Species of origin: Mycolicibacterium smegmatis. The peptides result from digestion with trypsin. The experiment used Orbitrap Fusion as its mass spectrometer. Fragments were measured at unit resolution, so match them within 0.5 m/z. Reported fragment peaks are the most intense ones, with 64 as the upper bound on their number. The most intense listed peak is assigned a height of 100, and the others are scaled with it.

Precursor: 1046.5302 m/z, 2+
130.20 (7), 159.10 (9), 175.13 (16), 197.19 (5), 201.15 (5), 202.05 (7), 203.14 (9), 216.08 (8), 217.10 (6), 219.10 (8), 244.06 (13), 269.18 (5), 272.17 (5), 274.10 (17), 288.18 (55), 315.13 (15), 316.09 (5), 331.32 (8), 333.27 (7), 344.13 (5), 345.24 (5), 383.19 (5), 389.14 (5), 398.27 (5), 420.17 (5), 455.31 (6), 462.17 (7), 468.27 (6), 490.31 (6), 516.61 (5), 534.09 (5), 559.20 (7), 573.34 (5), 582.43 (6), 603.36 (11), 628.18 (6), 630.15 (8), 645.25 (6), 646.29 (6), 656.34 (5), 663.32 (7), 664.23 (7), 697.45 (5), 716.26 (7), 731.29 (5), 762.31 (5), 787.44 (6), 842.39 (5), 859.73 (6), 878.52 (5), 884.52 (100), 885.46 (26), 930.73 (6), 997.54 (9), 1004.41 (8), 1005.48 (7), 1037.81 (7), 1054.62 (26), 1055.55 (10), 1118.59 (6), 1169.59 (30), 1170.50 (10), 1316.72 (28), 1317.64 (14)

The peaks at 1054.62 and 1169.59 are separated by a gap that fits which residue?
gap=114.97; residue=aspartate (D); residue mass=115.03

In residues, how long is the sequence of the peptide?
Length: 19 residues.

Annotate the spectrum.
175.13 y1 +R, 288.18 y2 +L, 490.31 y4 +SD, 603.36 y5 +L, 787.44 y7 +AL, 884.52 y8 +P, 997.54 y9 +I, 1054.62 y10 +G, 1169.59 y11 +D, 1316.72 y12 +F, 244.06 b2 +GW, 315.13 b3 +A, 462.17 b4 +M[Oxidation], 663.32 b6 +NS, 559.20 b5-NH3, 645.25 b6-H2O, 216.08 a2, 159.10 immonium W, 885.46 y8 isotope, 1055.55 y10 isotope, 1170.50 y11 isotope, 1317.64 y12 isotope

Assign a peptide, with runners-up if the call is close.
GWAM[Oxidation]NSLFDGIPALLSDLR
Estimated confidence: confident, 99%